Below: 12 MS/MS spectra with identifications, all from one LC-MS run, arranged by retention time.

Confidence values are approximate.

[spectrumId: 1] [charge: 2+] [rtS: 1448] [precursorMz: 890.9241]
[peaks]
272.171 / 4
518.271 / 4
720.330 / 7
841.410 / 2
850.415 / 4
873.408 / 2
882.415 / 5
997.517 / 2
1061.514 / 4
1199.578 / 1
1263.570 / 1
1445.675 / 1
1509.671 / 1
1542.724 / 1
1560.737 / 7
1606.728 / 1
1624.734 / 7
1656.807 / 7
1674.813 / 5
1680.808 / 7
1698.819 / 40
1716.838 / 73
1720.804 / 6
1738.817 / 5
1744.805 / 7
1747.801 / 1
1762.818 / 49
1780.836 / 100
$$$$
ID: VRFDSDAASQRM[+15.9949]EPR [0.90]
Bond coverage: 4 of 14
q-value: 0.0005
From protein: HLA class I histocompatibility antigen, A alpha chain (HLA-A, P04439)
Location: 58-72
Residues the ladder does not order: V1-D4, S5-D6, A7-E13
Fragment annotation: 272.171 (y_2), 1061.514 (y_9), 1263.570 (y_11), 518.271 (b_4), 720.330 (b_6), 1509.671 (b_13), 1606.728 (b_14), 997.517 (y_9-CH4SO), 1199.578 (y_11-CH4SO), 1445.675 (b_13-CH4SO), 1542.724 (b_14-CH4SO), 882.415 (p-NH3++), 1780.836 (p)

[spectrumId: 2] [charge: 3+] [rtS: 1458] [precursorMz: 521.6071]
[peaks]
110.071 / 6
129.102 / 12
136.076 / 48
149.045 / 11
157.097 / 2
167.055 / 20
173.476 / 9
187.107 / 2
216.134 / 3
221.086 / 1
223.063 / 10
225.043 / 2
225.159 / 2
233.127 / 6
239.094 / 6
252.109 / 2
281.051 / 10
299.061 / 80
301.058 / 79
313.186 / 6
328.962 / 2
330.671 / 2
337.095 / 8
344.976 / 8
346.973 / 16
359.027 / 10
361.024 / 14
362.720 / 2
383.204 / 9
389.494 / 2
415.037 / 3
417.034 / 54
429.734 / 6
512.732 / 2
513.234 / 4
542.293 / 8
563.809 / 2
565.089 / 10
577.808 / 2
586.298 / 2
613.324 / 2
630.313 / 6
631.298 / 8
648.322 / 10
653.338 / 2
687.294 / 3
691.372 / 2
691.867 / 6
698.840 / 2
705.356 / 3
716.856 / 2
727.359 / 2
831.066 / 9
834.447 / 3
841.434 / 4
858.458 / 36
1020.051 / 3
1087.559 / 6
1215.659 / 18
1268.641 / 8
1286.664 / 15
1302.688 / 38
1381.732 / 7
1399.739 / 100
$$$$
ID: YPSKTQPLQHHNL [0.98]
Bond coverage: 7 of 12
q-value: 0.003
Residues the ladder does not order: T5-Q6, P7-L8, Q9-H10, H11-L13
Fragment annotation: 383.204 (y_3), 648.322 (y_5), 858.458 (y_7), 429.734 (y_7++), 1087.559 (y_9), 1215.659 (y_10), 1302.688 (y_11), 1399.739 (y_12), 705.356 (b_6), 631.298 (y_5-NH3), 841.434 (y_7-NH3), 1381.732 (y_12-H2O), 691.372 (y_12-H2O++), 691.867 (y_12-NH3++), 233.127 (a_2), 216.134 (int. SK), 252.109 (int. HN), 313.186 (int. PSK), 542.293 (int. PSKTQ), 613.324 (int. PLQHH), 727.359 (int. PLQHHN), 110.071 (imm(H)), 136.076 (imm(Y))

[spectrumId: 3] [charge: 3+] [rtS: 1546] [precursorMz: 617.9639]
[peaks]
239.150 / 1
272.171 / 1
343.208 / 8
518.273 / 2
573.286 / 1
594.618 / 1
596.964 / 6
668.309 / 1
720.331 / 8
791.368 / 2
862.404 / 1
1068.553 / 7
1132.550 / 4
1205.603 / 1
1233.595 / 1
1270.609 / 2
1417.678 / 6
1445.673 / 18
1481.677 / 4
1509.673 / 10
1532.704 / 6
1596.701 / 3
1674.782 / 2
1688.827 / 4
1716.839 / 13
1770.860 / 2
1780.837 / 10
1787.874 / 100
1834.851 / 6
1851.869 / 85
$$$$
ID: VRFDSDAASQRM[+15.9949]EPRA [0.90]
Bond coverage: 7 of 15
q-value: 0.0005
From protein: HLA class I histocompatibility antigen, A alpha chain (HLA-A, P04439)
Location: 58-73
Residues the ladder does not order: V1-R2, F3-D4, S5-D6, S9-R11, M12-E13, P14-A16
Fragment annotation: 343.208 (y_3), 1132.550 (y_10), 1596.701 (y_14), 518.273 (b_4), 720.331 (b_6), 791.368 (b_7), 862.404 (b_8), 1233.595 (b_11), 1509.673 (b_13), 1068.553 (y_10-CH4SO), 1270.609 (y_12-CH4SO), 1532.704 (y_14-CH4SO), 239.150 (b_2-NH3), 1445.673 (b_13-CH4SO), 1205.603 (a_11), 1481.677 (a_13), 1851.869 (p)

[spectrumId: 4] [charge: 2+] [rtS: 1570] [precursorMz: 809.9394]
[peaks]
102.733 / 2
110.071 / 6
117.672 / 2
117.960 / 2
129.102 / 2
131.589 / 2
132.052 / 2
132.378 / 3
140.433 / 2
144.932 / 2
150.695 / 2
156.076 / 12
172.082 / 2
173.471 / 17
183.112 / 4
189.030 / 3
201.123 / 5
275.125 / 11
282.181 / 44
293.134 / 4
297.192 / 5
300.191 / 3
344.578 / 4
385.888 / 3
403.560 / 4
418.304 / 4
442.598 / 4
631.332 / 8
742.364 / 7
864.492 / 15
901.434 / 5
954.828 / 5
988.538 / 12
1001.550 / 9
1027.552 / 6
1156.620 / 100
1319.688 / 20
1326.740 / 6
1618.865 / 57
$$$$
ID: VTVYPAKTQPLQHH [0.90]
Bond coverage: 6 of 13
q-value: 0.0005
From protein: HLA class II histocompatibility antigen, DR beta 3 chain (HLA-DRB3, P79483)
Location: 128-141
Residues the ladder does not order: V1-T2, P5-Q9, P10-Q12
Fragment annotation: 156.076 (y_1), 293.134 (y_2), 631.332 (y_5), 1156.620 (y_10), 1319.688 (y_11), 201.123 (b_2), 300.191 (b_3), 988.538 (b_9), 1326.740 (b_12), 275.125 (y_2-H2O), 742.364 (y_6-NH3), 183.112 (b_2-H2O), 282.181 (b_3-H2O), 1618.865 (p), 297.192 (int. PAK), 110.071 (imm(H))

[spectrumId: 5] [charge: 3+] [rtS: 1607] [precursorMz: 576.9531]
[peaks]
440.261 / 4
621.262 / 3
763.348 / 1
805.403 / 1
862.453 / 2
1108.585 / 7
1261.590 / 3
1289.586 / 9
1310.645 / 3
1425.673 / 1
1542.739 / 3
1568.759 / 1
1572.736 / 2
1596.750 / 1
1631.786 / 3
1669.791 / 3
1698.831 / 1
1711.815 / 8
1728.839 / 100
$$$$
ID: RFDSDAASPRGEPRAP [0.90]
Bond coverage: 6 of 15
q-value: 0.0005
From protein: HLA class I histocompatibility antigen, C alpha chain (HLA-C, P10321)
Location: 59-74
Residues the ladder does not order: S4-D5, A6-E12, P13-R14, A15-P16
Fragment annotation: 440.261 (y_4), 1108.585 (y_11), 1310.645 (y_13), 1425.673 (y_14), 1572.736 (y_15), 621.262 (b_5), 1289.586 (b_12), 1542.739 (b_14), 862.453 (y_8-NH3), 1596.750 (b_15-NH3), 1261.590 (a_12), 1728.839 (p)

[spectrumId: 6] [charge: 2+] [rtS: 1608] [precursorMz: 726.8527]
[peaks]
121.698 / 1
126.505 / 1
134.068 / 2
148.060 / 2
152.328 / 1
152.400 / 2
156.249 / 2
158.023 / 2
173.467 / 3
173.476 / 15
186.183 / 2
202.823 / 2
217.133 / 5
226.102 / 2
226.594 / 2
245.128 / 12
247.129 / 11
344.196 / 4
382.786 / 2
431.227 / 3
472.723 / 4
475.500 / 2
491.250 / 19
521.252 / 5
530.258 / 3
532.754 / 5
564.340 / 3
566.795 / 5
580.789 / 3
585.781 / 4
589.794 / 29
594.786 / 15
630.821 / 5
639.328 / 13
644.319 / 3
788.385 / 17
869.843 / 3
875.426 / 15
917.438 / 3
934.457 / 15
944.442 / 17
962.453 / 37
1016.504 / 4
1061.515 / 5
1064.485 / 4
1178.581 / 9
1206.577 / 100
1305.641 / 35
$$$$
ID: SSRKEAESSPFVE [0.95]
Bond coverage: 6 of 12
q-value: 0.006
From protein: Endoplasmin (HSP90B1, P14625)
Location: 544-556
Residues the ladder does not order: S1-E7
Fragment annotation: 148.060 (y_1), 247.129 (y_2), 491.250 (y_4), 788.385 (b_7), 875.426 (b_8), 962.453 (b_9), 530.258 (b_10++), 1206.577 (b_11), 1305.641 (b_12), 944.442 (b_9-H2O), 472.723 (b_9-H2O++), 521.252 (b_10-H2O++), 594.786 (b_11-H2O++), 644.319 (b_12-H2O++), 934.457 (a_9), 1178.581 (a_11), 217.133 (int. PF-CO), 245.128 (int. PF), 344.196 (int. PFV), 431.227 (int. SPFV)

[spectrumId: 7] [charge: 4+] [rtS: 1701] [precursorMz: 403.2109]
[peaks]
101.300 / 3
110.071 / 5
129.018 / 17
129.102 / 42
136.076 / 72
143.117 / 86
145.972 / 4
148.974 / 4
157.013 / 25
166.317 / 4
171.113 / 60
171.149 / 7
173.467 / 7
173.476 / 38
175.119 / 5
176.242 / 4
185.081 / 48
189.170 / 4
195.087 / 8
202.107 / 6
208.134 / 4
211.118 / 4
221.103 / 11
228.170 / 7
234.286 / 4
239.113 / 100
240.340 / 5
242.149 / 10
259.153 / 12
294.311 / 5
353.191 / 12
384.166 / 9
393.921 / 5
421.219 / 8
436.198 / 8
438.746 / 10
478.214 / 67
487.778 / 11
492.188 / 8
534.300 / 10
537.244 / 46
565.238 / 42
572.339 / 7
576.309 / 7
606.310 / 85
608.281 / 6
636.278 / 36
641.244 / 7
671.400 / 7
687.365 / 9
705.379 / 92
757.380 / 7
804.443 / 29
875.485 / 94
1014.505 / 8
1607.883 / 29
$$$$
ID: THYYAVAVVKKDTD [0.99]
Bond coverage: 8 of 13
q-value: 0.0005
From protein: Serotransferrin (TF, Q29443)
Location: 111-124
Residues the ladder does not order: T1-H2, K11-D14
Fragment annotation: 478.214 (y_4), 606.310 (y_5), 705.379 (y_6), 353.191 (y_6++), 804.443 (y_7), 875.485 (y_8), 487.778 (y_9++), 239.113 (b_2), 565.238 (b_4), 636.278 (b_5), 687.365 (y_6-H2O), 221.103 (b_2-H2O), 384.166 (b_3-H2O), 211.118 (a_2), 537.244 (a_4), 608.281 (a_5), 143.117 (int. AV-CO), 171.113 (int. AV), 228.170 (int. VK), 242.149 (int. AVA), 110.071 (imm(H)), 136.076 (imm(Y))

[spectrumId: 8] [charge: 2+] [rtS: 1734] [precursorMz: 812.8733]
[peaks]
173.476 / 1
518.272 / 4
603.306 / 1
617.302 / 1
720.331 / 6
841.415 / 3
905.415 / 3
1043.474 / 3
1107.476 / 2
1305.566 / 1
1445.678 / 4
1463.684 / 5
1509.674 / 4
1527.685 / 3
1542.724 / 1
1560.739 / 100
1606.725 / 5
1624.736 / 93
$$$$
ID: VRFDSDAASQRM[+15.9949]EP [0.90]
Bond coverage: 4 of 13
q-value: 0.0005
From protein: HLA class I histocompatibility antigen, A alpha chain (HLA-A, P04439)
Location: 58-71
Residues the ladder does not order: V1-D4, S5-D6, A7-R11, M12-E13
Fragment annotation: 905.415 (y_8), 1107.476 (y_10), 518.272 (b_4), 720.331 (b_6), 617.302 (b_11++), 1509.674 (b_13), 841.415 (y_8-CH4SO), 1043.474 (y_10-CH4SO), 1305.566 (y_12-CH4SO), 1445.678 (b_13-CH4SO), 1624.736 (p)

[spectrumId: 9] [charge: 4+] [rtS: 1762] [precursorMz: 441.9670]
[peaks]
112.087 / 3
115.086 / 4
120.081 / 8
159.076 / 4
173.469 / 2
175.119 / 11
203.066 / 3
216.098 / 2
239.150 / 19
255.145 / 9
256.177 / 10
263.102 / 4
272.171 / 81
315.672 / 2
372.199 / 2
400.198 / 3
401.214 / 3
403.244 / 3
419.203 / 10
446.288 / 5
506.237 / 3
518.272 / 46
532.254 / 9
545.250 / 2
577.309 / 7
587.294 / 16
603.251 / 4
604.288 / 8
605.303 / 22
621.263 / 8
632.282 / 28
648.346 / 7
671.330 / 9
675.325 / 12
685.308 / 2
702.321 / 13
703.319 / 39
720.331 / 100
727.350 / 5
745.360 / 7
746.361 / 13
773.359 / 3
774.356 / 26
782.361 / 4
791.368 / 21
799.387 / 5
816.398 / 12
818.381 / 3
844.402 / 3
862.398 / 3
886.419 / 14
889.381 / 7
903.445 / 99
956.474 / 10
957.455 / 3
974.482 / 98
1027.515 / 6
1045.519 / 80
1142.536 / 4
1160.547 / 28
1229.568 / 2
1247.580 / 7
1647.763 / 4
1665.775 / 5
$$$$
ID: VRFDSDAASQRMEPR [0.99]
Bond coverage: 12 of 14
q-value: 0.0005
From protein: HLA class I histocompatibility antigen, A alpha chain (HLA-A, P04439)
Location: 58-72
Residues the ladder does not order: S9-R11
Fragment annotation: 175.119 (y_1), 272.171 (y_2), 401.214 (y_3), 532.254 (y_4), 903.445 (y_7), 974.482 (y_8), 1045.519 (y_9), 1160.547 (y_10), 1247.580 (y_11), 1665.775 (y_14), 256.177 (b_2), 403.244 (b_3), 518.272 (b_4), 605.303 (b_5), 720.331 (b_6), 791.368 (b_7), 862.398 (b_8), 255.145 (y_2-NH3), 671.330 (y_5-NH3), 799.387 (y_6-NH3), 400.198 (y_6-NH3++), 886.419 (y_7-NH3), 956.474 (y_8-H2O), 957.455 (y_8-NH3), 1027.515 (y_9-H2O), 1142.536 (y_10-H2O), 1229.568 (y_11-H2O), 1647.763 (y_14-H2O), 239.150 (b_2-NH3), 120.081 (b_2-NH3++), 587.294 (b_5-H2O), 702.321 (b_6-H2O), 773.359 (b_7-H2O), 844.402 (b_8-H2O), 577.309 (a_5), 159.076 (int. AS), 203.066 (int. DS), 216.098 (int. SQ), 263.102 (int. FD), 372.199 (int. SQR), 419.203 (int. RFD), 506.237 (int. RFDS), 545.250 (int. QRME), 112.087 (imm(R-NH3))

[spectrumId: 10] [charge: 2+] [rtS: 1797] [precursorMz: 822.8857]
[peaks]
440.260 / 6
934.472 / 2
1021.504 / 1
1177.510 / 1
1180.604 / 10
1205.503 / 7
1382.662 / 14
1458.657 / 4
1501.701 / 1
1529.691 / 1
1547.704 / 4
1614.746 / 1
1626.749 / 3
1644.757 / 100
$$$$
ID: FDSDAASPREEPRAP [0.90]
Bond coverage: 5 of 14
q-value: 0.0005
From protein: HLA class I histocompatibility antigen, B alpha chain (HLA-B, P01889)
Location: 60-74
Residues the ladder does not order: F1-D2, S3-D4, A5-E11, P12-R13
Fragment annotation: 440.260 (y_4), 1180.604 (y_11), 1382.662 (y_13), 1205.503 (b_11), 1458.657 (b_13), 1529.691 (b_14), 934.472 (y_8-NH3), 1021.504 (y_9-NH3), 1177.510 (a_11), 1501.701 (a_14), 1644.757 (p)

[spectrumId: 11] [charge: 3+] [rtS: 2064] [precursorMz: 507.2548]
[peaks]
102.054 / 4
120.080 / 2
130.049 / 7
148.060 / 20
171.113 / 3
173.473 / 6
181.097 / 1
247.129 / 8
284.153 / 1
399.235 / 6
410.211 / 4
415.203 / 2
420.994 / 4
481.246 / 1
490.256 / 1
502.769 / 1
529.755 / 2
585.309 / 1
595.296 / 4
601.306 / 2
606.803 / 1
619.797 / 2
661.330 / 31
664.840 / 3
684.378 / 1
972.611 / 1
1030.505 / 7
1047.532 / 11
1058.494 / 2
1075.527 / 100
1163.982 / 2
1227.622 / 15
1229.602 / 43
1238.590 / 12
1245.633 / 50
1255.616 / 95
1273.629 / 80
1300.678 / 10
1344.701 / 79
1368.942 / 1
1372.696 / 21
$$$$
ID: REIFDSRGNPTVE [0.98]
Bond coverage: 6 of 12
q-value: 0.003
From protein: Alpha-enolase (ENO1, P06733)
Location: 9-21
Residues the ladder does not order: R1-I3, F4-D5, S6-G8, P10-T11
Fragment annotation: 148.060 (y_1), 247.129 (y_2), 399.235 (b_3), 661.330 (b_5), 481.246 (b_8++), 1075.527 (b_9), 1273.629 (b_11), 1372.696 (b_12), 130.049 (y_1-H2O), 1058.494 (b_9-NH3), 529.755 (b_9-NH3++), 1255.616 (b_11-H2O), 1047.532 (a_9), 1245.633 (a_11), 1344.701 (a_12), 415.203 (int. SRGN), 102.054 (imm(E)), 120.080 (imm(F))

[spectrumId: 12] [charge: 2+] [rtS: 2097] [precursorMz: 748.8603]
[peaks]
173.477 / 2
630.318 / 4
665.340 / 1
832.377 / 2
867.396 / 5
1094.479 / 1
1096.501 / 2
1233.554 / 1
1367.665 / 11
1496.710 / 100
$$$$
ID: FVRFDSDAASPRE [0.90]
Bond coverage: 4 of 12
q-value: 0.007
From protein: HLA class I histocompatibility antigen, B alpha chain (HLA-B, P01889)
Location: 57-69
Residues the ladder does not order: F1-R3, F4-D5, S6-D7, A8-S10, P11-E13
Fragment annotation: 630.318 (y_6), 832.377 (y_8), 1094.479 (y_10), 665.340 (b_5), 867.396 (b_7), 1096.501 (b_10), 1233.554 (y_11-NH3), 1496.710 (p)

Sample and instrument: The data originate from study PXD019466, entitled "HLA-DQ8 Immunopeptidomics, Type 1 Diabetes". The sample is from Homo sapiens. Peptides presented by HLA-DQ8 were immunopurified from one EBV-transformed B lymphoblastoid cell line to identify linear, spliced and modified peptides. The design is a single sample split into HPLC fractions, with no comparison between conditions. Cells lysed, HLA-DQ purified with anti-DQ antibody (SPV-L3), peptides eluted with acetic acid, RP-HPLC fractionated, concatenated fractions analysed by nanoLC on Orbitrap Fusion, data-dependent acquisition. Sample conditions: material: B lymphoblastoid cells (EBV-transformed), HLA-DQ8 immunopurified peptides; extract: anti-HLA-DQ immunoaffinity, acid elution. The peptides were measured without protease digestion. Analysis was carried out on Orbitrap Fusion.